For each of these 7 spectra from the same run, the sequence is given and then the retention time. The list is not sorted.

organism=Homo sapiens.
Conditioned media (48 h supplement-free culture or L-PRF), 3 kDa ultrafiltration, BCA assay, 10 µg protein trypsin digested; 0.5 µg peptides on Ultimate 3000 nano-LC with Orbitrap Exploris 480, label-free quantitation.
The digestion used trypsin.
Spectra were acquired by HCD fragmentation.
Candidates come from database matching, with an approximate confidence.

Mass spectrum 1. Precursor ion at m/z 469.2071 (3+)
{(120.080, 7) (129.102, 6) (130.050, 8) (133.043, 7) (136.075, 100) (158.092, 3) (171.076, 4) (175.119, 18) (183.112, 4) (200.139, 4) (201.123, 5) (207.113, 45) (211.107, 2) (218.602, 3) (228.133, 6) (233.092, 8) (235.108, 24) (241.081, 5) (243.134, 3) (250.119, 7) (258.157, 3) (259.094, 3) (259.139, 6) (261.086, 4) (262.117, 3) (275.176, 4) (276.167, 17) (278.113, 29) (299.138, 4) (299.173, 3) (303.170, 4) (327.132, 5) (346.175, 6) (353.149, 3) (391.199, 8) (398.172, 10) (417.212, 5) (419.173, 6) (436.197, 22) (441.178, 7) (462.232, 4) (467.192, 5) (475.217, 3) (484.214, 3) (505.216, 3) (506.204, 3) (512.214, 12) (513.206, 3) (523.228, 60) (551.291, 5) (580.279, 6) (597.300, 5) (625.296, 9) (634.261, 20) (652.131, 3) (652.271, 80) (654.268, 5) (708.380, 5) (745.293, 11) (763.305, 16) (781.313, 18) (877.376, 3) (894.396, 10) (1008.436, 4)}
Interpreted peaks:
m/z 133.043: immonium C(cam)
m/z 136.075: immonium Y
m/z 158.092: y(1)-NH3
m/z 175.119: y(1)
m/z 200.139: int(NL-CO)
m/z 207.113: a(2)
m/z 218.602: y(3)++
m/z 228.133: int(NL)
m/z 235.108: b(2)
m/z 241.081: int(EE-H2O)
m/z 243.134: int(LE)
m/z 250.119: int(YN-CO)
m/z 258.157: y(2)-H2O
m/z 259.094: int(EE)
m/z 259.139: y(2)-NH3
m/z 262.117: y(4)++
m/z 276.167: y(2)
m/z 278.113: int(YN)
m/z 299.138: int(YY-CO)
m/z 327.132: int(YY)
m/z 391.199: int(YNL)
m/z 398.172: b(3)
m/z 419.173: y(3)-NH3
m/z 436.197: y(3)
m/z 441.178: int(YYN)
m/z 505.216: y(4)-H2O
m/z 506.204: y(4)-NH3
m/z 512.214: b(4)
m/z 523.228: y(4)
m/z 597.300: a(5)
m/z 625.296: b(5)
m/z 634.261: y(5)-H2O
m/z 652.271: y(5)
m/z 763.305: y(6)-H2O
m/z 781.313: y(6)
m/z 877.376: y(7)-NH3
m/z 894.396: y(7)
m/z 1008.436: y(8)
Putative peptide: AYYNLEESC(cam)TR
Chance of being right: 99%
RT (min): 40.6

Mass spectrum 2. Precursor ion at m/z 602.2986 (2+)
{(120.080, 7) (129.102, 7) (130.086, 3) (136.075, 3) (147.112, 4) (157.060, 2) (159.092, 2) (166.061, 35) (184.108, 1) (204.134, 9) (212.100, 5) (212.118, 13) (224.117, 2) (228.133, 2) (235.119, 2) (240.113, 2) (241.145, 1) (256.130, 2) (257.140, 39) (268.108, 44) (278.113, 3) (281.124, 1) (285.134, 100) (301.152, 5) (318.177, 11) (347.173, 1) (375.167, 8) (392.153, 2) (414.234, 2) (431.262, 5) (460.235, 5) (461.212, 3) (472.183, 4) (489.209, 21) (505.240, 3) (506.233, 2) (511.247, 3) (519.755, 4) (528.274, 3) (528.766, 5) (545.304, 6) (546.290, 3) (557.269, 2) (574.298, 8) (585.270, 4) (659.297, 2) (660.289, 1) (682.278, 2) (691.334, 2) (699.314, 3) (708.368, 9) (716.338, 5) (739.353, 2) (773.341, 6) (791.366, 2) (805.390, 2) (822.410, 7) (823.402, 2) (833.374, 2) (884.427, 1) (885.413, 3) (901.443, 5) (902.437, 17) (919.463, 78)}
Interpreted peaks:
m/z 120.080: immonium F
m/z 129.102: y(1)-H2O
m/z 130.086: y(1)-NH3
m/z 136.075: immonium Y
m/z 147.112: y(1)
m/z 204.134: y(2)
m/z 228.133: int(NI)
m/z 235.119: int(HP)
m/z 257.140: a(2)
m/z 278.113: int(NY)
m/z 285.134: b(2)
m/z 301.152: y(3)-NH3
m/z 318.177: y(3)
m/z 375.167: int(PNY)
m/z 414.234: y(4)-NH3
m/z 431.262: y(4)
m/z 460.235: y(8)++
m/z 489.209: int(PNYN)
m/z 505.240: int(NYNI)
m/z 528.274: y(5)-NH3
m/z 528.766: y(9)++
m/z 545.304: y(5)
m/z 659.297: b(5)
m/z 691.334: y(6)-NH3
m/z 708.368: y(6)
m/z 716.338: int(PNYNIN)
m/z 773.341: b(6)
m/z 805.390: y(7)-NH3
m/z 822.410: y(7)
m/z 902.437: y(8)-NH3
m/z 919.463: y(8)
Putative peptide: FHPNYNINGK
Chance of being right: 99%
RT (min): 28.2

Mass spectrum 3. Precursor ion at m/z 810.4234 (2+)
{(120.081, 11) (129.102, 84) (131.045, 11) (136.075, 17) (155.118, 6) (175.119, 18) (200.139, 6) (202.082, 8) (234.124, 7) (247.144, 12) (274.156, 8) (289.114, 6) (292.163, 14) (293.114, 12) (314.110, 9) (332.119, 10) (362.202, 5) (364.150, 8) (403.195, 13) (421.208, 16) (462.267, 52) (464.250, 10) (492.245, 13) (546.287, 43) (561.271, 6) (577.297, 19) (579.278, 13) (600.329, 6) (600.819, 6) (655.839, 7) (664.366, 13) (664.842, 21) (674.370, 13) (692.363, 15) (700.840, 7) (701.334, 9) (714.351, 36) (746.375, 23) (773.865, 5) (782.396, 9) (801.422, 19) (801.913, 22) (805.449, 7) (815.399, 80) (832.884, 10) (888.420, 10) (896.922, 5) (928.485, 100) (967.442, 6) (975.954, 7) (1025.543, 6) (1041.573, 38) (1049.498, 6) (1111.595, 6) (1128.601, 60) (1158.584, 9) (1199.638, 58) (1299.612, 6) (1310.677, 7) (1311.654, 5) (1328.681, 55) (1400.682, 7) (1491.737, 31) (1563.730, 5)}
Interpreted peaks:
m/z 136.075: immonium Y
m/z 175.119: y(1)
m/z 274.156: b(2)-H2O
m/z 292.163: b(2)
m/z 293.114: int(YE)
m/z 364.150: int(YEA)
m/z 403.195: b(3)-H2O
m/z 421.208: b(3)
m/z 462.267: y(4)
m/z 464.250: a(4)
m/z 492.245: b(4)
m/z 561.271: b(5)-H2O
m/z 577.297: y(5)
m/z 579.278: b(5)
m/z 600.329: y(11)++
m/z 655.839: y(12)-H2O++
m/z 664.366: a(6)
m/z 664.842: y(12)++
m/z 692.363: b(6)
m/z 714.351: y(6)
m/z 746.375: y(13)++
m/z 801.422: parent-H2O++
m/z 801.913: parent-NH3++
m/z 805.449: b(7)
m/z 815.399: y(7)
m/z 928.485: y(8)
m/z 1025.543: b(9)-H2O
m/z 1041.573: y(9)
m/z 1128.601: y(10)
m/z 1158.584: b(10)
m/z 1199.638: y(11)
m/z 1310.677: y(12)-H2O
m/z 1311.654: y(12)-NH3
m/z 1328.681: y(12)
m/z 1491.737: y(13)
Putative peptide: KYEASILTHDSSIR
Chance of being right: 99%
RT (min): 32.7

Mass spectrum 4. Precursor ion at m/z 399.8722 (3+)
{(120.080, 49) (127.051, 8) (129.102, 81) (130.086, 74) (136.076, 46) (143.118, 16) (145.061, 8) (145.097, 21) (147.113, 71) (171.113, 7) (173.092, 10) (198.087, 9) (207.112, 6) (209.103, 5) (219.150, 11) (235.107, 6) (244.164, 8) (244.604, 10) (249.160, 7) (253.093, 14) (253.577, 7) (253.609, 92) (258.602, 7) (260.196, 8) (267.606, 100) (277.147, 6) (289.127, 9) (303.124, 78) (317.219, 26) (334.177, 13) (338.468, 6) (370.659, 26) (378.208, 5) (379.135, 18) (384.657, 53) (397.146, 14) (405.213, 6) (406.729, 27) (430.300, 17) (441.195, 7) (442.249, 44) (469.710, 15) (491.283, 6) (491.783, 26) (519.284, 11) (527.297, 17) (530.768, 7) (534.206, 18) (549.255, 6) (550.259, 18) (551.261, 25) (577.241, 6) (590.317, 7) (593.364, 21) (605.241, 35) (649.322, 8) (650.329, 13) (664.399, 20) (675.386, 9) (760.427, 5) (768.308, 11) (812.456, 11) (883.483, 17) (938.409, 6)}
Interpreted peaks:
m/z 127.051: b(2)++
m/z 129.102: y(1)-H2O
m/z 130.086: y(1)-NH3
m/z 136.076: immonium Y
m/z 143.118: int(IG-CO)
m/z 145.061: int(GS)
m/z 147.113: y(1)
m/z 171.113: int(IG)
m/z 207.112: int(AY-CO)
m/z 209.103: int(HA)
m/z 235.107: int(AY)
m/z 253.093: b(2)
m/z 258.602: b(5)-H2O++
m/z 260.196: y(2)
m/z 267.606: b(5)++
m/z 303.124: b(6)++
m/z 317.219: y(3)
m/z 334.177: int(YIG)
m/z 379.135: b(4)-H2O
m/z 384.657: b(7)++
m/z 397.146: b(4)
m/z 405.213: int(AYIG)
m/z 430.300: y(4)
m/z 441.195: b(8)++
m/z 469.710: b(9)++
m/z 530.768: y(10)++
m/z 534.206: b(5)
m/z 593.364: y(5)
m/z 605.241: b(6)
m/z 664.399: y(6)
m/z 768.308: b(7)
m/z 938.409: b(9)
Putative peptide: HDGSHAYIGLK
Chance of being right: 99%
RT (min): 24.8

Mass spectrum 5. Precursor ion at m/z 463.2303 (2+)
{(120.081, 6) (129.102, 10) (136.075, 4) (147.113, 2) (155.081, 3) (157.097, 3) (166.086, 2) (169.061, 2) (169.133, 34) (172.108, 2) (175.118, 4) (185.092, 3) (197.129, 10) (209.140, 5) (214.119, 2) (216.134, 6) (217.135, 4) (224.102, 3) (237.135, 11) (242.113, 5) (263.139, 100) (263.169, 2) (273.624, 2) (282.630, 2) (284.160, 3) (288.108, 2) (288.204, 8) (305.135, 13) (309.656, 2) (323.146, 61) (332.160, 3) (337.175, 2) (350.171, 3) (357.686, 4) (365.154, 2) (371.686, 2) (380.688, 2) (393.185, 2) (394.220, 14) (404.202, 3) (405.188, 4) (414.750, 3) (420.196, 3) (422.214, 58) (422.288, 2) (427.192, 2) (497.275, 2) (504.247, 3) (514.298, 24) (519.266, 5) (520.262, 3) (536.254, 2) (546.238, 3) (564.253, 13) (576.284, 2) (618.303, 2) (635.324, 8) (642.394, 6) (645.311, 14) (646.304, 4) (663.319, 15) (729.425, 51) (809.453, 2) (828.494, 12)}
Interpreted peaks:
m/z 120.081: immonium F
m/z 155.081: int(PG)
m/z 157.097: int(SP-CO)
m/z 166.086: y(1)
m/z 169.061: b(2)-NH3
m/z 169.133: int(VP-CO)
m/z 185.092: int(SP)
m/z 197.129: int(VP)
m/z 209.140: int(HV-CO)
m/z 224.102: int(PGS-H2O)
m/z 237.135: int(HV)
m/z 242.113: int(PGS)
m/z 263.139: y(2)
m/z 305.135: b(3)-H2O
m/z 323.146: b(3)
m/z 332.160: b(7)++
m/z 350.171: y(3)
m/z 371.686: b(8)-H2O++
m/z 380.688: b(8)++
m/z 394.220: a(4)
m/z 404.202: b(4)-H2O
m/z 405.188: b(4)-NH3
m/z 422.214: b(4)
m/z 504.247: y(5)
m/z 519.266: b(5)
m/z 576.284: b(6)
m/z 635.324: a(7)
m/z 645.311: b(7)-H2O
m/z 663.319: b(7)
Putative peptide: GQHVPGSPF
Chance of being right: 99%
RT (min): 47.7

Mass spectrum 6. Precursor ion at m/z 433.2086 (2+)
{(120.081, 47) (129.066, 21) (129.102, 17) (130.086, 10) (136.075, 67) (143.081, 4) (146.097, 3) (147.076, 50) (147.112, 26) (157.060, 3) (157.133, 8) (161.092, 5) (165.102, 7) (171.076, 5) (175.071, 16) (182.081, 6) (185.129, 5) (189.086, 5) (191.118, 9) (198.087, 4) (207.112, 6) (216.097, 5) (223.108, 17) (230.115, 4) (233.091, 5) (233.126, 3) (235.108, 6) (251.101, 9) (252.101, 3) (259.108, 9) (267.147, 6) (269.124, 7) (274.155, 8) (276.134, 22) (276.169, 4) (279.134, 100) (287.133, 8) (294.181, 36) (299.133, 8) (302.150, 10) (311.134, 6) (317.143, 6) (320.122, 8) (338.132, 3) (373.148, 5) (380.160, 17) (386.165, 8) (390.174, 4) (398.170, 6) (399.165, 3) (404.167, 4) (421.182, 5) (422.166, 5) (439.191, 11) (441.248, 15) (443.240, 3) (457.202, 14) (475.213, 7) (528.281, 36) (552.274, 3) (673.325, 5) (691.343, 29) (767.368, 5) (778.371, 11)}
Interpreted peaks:
m/z 120.081: immonium F
m/z 129.102: y(1)-H2O
m/z 130.086: y(1)-NH3
m/z 136.075: immonium Y
m/z 147.076: a(2)
m/z 147.112: y(1)
m/z 157.060: b(2)-H2O
m/z 175.071: b(2)
m/z 207.112: int(SF-CO)
m/z 223.108: int(SY-CO)
m/z 233.091: int(SY-H2O)
m/z 235.108: int(SF)
m/z 251.101: int(SY)
m/z 276.169: y(2)-H2O
m/z 294.181: y(2)
m/z 320.122: b(3)-H2O
m/z 338.132: b(3)
m/z 380.160: int(YSF-H2O)
m/z 398.170: int(YSF)
m/z 441.248: y(3)
m/z 528.281: y(4)
m/z 673.325: y(5)-H2O
m/z 691.343: y(5)
m/z 778.371: y(6)
Putative peptide: SSYSFFK
Chance of being right: 99%
RT (min): 53.5

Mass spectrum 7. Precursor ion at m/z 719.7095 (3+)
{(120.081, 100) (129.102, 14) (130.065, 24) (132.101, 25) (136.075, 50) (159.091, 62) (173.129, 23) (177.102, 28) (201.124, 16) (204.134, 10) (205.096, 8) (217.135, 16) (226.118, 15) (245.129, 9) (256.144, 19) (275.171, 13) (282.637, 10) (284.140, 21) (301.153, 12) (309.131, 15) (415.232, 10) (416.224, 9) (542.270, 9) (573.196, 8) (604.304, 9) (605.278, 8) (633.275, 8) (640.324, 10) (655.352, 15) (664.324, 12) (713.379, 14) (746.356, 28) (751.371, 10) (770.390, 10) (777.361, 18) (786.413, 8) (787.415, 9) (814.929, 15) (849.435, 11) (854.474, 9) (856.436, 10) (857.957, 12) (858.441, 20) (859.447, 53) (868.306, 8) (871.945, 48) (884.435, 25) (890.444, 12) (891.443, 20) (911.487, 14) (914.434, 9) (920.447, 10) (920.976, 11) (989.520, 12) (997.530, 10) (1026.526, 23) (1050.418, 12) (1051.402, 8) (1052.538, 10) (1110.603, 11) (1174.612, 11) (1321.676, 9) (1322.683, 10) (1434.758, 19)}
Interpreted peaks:
m/z 120.081: immonium F
m/z 132.101: y(1)
m/z 159.091: immonium W
m/z 177.102: a(2)
m/z 205.096: b(2)
m/z 309.131: int(HGN)
m/z 415.232: y(3)
m/z 633.275: b(6)
m/z 713.379: int(PFAFLH)
m/z 746.356: b(7)
m/z 786.413: b(14)++
m/z 814.929: b(15)++
m/z 859.447: b(8)
m/z 871.945: b(16)++
m/z 1174.612: b(11)
m/z 1321.676: b(12)
m/z 1322.683: b(12) isotope
m/z 1434.758: b(13)
Putative peptide: GFFGSHLLPFAFLHGNPWL
Chance of being right: 99%
RT (min): 157.6